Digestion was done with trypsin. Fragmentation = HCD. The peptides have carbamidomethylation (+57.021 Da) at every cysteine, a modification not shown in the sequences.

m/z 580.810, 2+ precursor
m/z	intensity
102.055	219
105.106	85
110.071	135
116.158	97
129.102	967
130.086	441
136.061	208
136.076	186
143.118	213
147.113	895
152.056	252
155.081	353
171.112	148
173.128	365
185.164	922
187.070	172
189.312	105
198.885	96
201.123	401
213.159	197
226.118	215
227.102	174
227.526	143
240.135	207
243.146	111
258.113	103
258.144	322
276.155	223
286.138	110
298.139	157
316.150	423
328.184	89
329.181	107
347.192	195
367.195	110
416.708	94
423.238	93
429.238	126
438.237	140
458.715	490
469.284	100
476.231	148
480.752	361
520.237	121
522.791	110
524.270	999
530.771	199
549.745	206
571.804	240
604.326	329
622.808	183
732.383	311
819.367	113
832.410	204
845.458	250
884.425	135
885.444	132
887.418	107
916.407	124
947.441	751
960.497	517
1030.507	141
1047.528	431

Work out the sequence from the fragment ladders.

From precursor m/z 580.810 and charge 2+, the neutral mass comes to 1159.605 Da.

y ladder from the C-terminus, baseline water + proton = 19.018:
y1 147.113: +128.095 = K
y2 276.155: +129.042 = E
y3 347.192: +71.037 = A
y4 476.231: +129.039 = E
y5 604.326: +128.095 = K
y6 732.383: +128.057 = Q
y8 960.497: +228.114 = a gap that could be D + L/I, or E + V
y9 1047.528: +87.031 = S
Step from the last y ion to MH+: 113.08 = L/I

Series: b; read from: N-terminus; start: a proton (1.007):
b2 201.123: +200.116 = a gap that could be L/I + S, or T + V
b3 316.150: +115.027 = D
b4 429.238: +113.088 = L/I

With a calculated mass of 1159.608 Da, LSDLQKEAEK is the matched peptide. Note that the steps do not separate L from I.

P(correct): 99%
Matched peaks:
* 524.27 = y9^2
* 129.10 = y1-H2O
* 147.11 = y1
* 960.50 = y8
* 130.09 = y1-NH3
* 1047.53 = y9
* 316.15 = b3
* 201.12 = b2
* 173.13 = a2
* 480.75 = y8^2
* 604.33 = y5
* 258.14 = y2-H2O
* 732.38 = y6
* 571.80 = prec-H2O^2
* 276.16 = y2
* 102.06 = E immonium
* 347.19 = y3
* 298.14 = b3-H2O
* 476.23 = y4
* 1030.51 = y9-NH3
* 429.24 = b4
* 329.18 = y3-H2O
* 423.24 = y7^2